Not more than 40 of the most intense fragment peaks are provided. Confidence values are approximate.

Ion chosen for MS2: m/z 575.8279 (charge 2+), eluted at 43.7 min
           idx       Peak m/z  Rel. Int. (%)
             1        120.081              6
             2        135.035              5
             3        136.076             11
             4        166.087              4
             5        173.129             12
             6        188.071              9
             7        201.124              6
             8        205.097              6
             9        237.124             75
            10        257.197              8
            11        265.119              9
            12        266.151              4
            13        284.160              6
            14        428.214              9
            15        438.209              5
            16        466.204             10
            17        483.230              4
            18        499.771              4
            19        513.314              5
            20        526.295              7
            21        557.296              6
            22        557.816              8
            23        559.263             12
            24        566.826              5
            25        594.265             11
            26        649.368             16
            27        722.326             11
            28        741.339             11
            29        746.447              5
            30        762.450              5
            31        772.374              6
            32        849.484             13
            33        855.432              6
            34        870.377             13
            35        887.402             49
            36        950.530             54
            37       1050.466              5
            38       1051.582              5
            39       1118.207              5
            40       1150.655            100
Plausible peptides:
  VTTSITSKKW (prob. 0.99)
Formula: C52H87N13O16
Monoisotopic mass: 1149.6394 Da
Precursor error: +1.6 ppm
Stretches of unproven order: T6-K9
Peak annotations: 173.129 -> a2, 201.124 -> b2, 205.097 -> y1, 284.160 -> b3-H2O, 526.295 -> y9^2, 566.826 -> p-H2O^2, 649.368 -> y5, 762.450 -> y6, 849.484 -> y7, 950.530 -> y8, 1051.582 -> y9, 1150.655 -> p
Probably mixed in: TYDNVHQQF/2 at m/z 576.26, with 166.087 -> y1, 265.119 -> b2, 559.263 -> y4, 772.374 -> y6, 887.402 -> y7, 1050.466 -> y8

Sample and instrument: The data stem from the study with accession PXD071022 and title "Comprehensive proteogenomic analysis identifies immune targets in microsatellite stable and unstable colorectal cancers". The sample material stems from Homo sapiens. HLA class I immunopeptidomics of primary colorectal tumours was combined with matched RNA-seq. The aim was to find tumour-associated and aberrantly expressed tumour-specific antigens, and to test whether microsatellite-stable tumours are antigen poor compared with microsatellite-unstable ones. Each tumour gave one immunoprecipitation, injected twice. Sample conditions: material: primary tumor tissue (colon); clinical group: colorectal adenocarcinoma; extract: HLA class I peptides (W6/32 immunoprecipitation). Digestion protocol: none (no protease). Acquired on Orbitrap Ascend.